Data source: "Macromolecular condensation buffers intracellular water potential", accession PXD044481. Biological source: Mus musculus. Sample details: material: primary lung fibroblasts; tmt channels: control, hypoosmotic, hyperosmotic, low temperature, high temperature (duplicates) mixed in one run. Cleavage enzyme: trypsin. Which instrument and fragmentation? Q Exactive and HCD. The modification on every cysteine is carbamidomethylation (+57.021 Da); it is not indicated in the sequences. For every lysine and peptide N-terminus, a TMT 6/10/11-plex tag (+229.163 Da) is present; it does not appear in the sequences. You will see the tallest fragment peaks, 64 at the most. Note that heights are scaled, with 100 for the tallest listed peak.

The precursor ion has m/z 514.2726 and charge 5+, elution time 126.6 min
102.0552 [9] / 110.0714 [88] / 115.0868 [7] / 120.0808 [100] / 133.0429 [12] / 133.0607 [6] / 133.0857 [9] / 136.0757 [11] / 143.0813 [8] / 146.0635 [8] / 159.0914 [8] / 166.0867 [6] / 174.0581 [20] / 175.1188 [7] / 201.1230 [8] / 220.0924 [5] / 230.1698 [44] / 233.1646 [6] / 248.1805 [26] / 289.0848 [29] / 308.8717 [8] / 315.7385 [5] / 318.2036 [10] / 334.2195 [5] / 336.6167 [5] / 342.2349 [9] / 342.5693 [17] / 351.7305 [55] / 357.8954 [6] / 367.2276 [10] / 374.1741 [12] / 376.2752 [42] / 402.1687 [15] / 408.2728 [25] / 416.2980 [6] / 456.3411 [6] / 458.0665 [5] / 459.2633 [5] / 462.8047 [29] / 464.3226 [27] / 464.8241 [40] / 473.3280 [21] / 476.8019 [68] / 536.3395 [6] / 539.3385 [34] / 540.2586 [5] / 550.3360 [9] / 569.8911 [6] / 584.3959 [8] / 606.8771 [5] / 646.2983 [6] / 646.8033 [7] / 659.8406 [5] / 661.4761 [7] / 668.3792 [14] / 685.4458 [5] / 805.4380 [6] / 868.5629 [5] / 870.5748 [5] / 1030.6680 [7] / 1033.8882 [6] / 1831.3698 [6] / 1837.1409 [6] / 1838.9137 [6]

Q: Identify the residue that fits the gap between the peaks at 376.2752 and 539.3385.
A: Difference 163.0633, in line with tyrosine (Y) (residue mass 163.0633).

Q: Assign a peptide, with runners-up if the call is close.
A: KDLHFLM[Oxidation]ECNHEYK, 0.99

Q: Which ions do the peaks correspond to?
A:
  120.0808 F immonium
  110.0714 H immonium
  476.8019 b4 2+
  351.7305 b2 2+
  230.1698 intact tag
  376.2752 y1
  539.3385 y2
  408.2728 b3 2+
  668.3792 y3
  133.0429 C(cam) immonium
  136.0757 Y immonium
  318.2036 b4 3+
  367.2276 b5 3+
  550.3360 b5 2+
  102.0552 E immonium
  805.4380 y4
  606.8771 b6 2+
  540.2586 y6 2+